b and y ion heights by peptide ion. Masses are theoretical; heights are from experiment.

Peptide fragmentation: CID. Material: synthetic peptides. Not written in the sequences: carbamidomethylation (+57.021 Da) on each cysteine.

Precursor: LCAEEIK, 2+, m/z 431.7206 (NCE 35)
[147.1128, 5] y1; [260.1969, 21] y2; [274.1220, 31] b2; [345.1591, 6] b3; [375.1786, 11] y6²⁺
[389.2395, 7] y3; [474.2017, 3] b4; [518.2820, 11] y4; [589.3192, 100] y5; [603.2443, 14] b5
[716.3284, 4] b6; [749.3498, 23] y6

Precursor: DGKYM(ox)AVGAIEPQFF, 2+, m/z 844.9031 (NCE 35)
[313.1547, 5] y2; [441.2133, 3] y3; [464.2140, 2] b4; [538.2660, 79] y4; [611.2494, 9] b5
[667.3086, 32] y5; [682.2865, 11] b6; [688.8294, 8] b13²⁺; [758.8788, 1] y13²⁺; [762.3636, 49] b14²⁺
[780.3926, 8] y6; [781.3549, 78] b7; [787.3896, 3] y14²⁺; [851.4298, 2] y7; [908.4512, 68] y8
[909.4135, 30] b9; [1007.5197, 12] y9; [1022.4976, 68] b10; [1078.5568, 10] y10; [1151.5402, 100] b11
[1225.5922, 3] y11; [1248.5929, 2] b12; [1376.6515, 10] b13; [1388.6555, 3] y12

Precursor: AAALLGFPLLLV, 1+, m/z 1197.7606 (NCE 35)
[457.3384, 1] y4; [497.3082, 2] b6; [554.3912, 16] y5; [644.3766, 9] b7; [701.4596, 3] y6
[741.4294, 4] b8; [758.4811, 5] y7; [854.5134, 25] b9; [871.5651, 8] y8; [967.5975, 69] b10
[984.6492, 2] y9; [1080.6815, 100] b11

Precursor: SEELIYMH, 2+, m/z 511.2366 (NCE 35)
[156.0768, 3] y1; [217.0819, 52] b2; [287.1172, 9] y2; [338.6780, 2] y5²⁺; [346.1245, 31] b3
[403.1993, 4] y6²⁺; [450.1806, 100] y3; [459.2086, 46] b4; [467.7206, 4] y7²⁺; [563.2646, 68] y4
[572.2926, 47] b5; [676.3487, 47] y5; [735.3560, 5] b6; [805.3913, 85] y6; [866.3964, 2] b7

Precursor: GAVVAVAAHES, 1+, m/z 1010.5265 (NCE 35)
[372.1514, 5] y3; [398.2398, 3] b5; [443.1885, 6] y4; [497.3082, 2] b6; [514.2256, 13] y5
[568.3453, 8] b7; [613.2940, 6] y6; [639.3824, 16] b8; [684.3311, 5] y7; [776.4413, 39] b9
[783.3995, 3] y8; [882.4680, 5] y9; [905.4839, 100] b10; [953.5051, 1] y10

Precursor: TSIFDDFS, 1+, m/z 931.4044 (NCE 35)
[368.1452, 1] y3; [449.2395, 6] b4; [483.1722, 3] y4; [564.2664, 30] b5; [630.2406, 29] y5
[679.2933, 51] b6; [743.3246, 22] y6; [826.3618, 100] b7

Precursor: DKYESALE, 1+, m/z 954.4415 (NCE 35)
[407.1925, 4] b3; [536.2351, 16] b4; [548.2562, 3] y5; [623.2672, 8] b5; [694.3043, 37] b6
[711.3196, 6] y6; [807.3883, 100] b7; [839.4146, 12] y7

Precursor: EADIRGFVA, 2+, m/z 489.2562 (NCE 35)
[189.1234, 25] y2; [201.0870, 6] b2; [316.1139, 4] b3; [321.6639, 1] b6²⁺; [336.1918, 2] y3
[389.2163, 5] y7²⁺; [393.2133, 7] y4; [395.1981, 10] b7²⁺; [424.7349, 7] y8²⁺; [429.1980, 4] b4
[444.7323, 100] b8²⁺; [549.3143, 8] y5; [585.2991, 1] b5; [662.3984, 6] y6; [777.4254, 7] y7
[789.3890, 21] b7; [888.4574, 7] b8

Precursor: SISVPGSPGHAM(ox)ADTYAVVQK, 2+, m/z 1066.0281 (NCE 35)
[374.2398, 4] y3; [473.3082, 3] y4; [544.3453, 3] y5; [604.7900, 2] b13²⁺; [628.3301, 3] b7
[675.3295, 1] y12²⁺; [707.4086, 3] y6; [712.8274, 2] b15²⁺; [752.3666, 12] y14²⁺; [795.8827, 4] y15²⁺
[808.4564, 11] y7; [829.8776, 1] b17²⁺; [872.9198, 100] y17²⁺; [919.4632, 6] b10; [922.4540, 9] y18²⁺
[923.4833, 5] y8; [928.9460, 1] b19²⁺; [965.9700, 13] y19²⁺; [990.5003, 5] b11; [992.9753, 1] b20²⁺
[994.5204, 3] y9; [1022.5120, 1] y20²⁺; [1137.5358, 1] b12; [1141.5558, 3] y10; [1208.5729, 2] b13
[1212.5929, 6] y11; [1323.5997, 7] b14; [1349.6519, 2] y12; [1406.6732, 2] y13; [1424.6475, 1] b15
[1503.7261, 16] y14; [1587.7108, 1] b16; [1647.7795, 1] y16; [1658.7479, 2] b17; [1744.8323, 13] y17
[1757.8163, 5] b18; [1856.8848, 4] b19

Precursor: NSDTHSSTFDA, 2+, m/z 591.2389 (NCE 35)
[202.0822, 4] b2; [205.0819, 8] y2; [317.1092, 2] b3; [352.1503, 9] y3; [418.1569, 2] b4
[433.1880, 5] y8²⁺; [453.1980, 4] y4; [489.2016, 17] b9²⁺; [490.7014, 2] y9²⁺; [534.2175, 21] y10²⁺
[540.2300, 1] y5; [546.7151, 100] b10²⁺; [555.2158, 23] b5; [627.2620, 5] y6; [642.2478, 3] b6
[729.2798, 8] b7; [764.3210, 9] y7; [830.3275, 14] b8; [865.3687, 6] y8; [977.3959, 40] b9
[980.3956, 12] y9; [1092.4229, 1] b10

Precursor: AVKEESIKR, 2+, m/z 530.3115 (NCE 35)
[171.1128, 2] b2; [175.1190, 8] y1; [299.2078, 2] b3; [303.2139, 3] y2; [381.2112, 1] y6²⁺
[416.2980, 3] y3; [428.2504, 13] b4; [445.2587, 100] y7²⁺; [494.7929, 11] y8²⁺; [503.3300, 12] y4
[557.2930, 3] b5; [632.3726, 26] y5; [757.4091, 5] b7; [761.4152, 48] y6; [885.5040, 7] b8
[889.5101, 19] y7

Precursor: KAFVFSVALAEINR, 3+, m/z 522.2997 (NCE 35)
[175.1190, 3] y1; [200.1394, 2] b2; [266.1479, 2] y4²⁺; [289.1619, 25] y2; [301.6665, 15] y5²⁺
[358.2085, 19] y6²⁺; [390.2262, 9] b7²⁺; [393.7271, 12] y7²⁺; [402.2459, 62] y3; [425.7447, 49] b8²⁺
[443.2613, 4] y8²⁺; [446.2762, 20] b4; [482.2867, 100] b9²⁺; [486.7773, 2] y9²⁺; [531.2885, 92] y4
[560.3115, 1] y10²⁺; [582.3266, 76] b11²⁺; [593.3446, 9] b5; [602.3256, 99] y5; [638.8687, 39] b12²⁺
[680.3766, 5] b6; [695.8901, 14] b13²⁺; [715.4097, 26] y6; [718.8984, 3] y13²⁺; [779.4450, 20] b7
[786.4468, 8] y7; [850.4822, 36] b8; [963.5662, 15] b9; [1034.6033, 4] b10; [1163.6459, 3] b11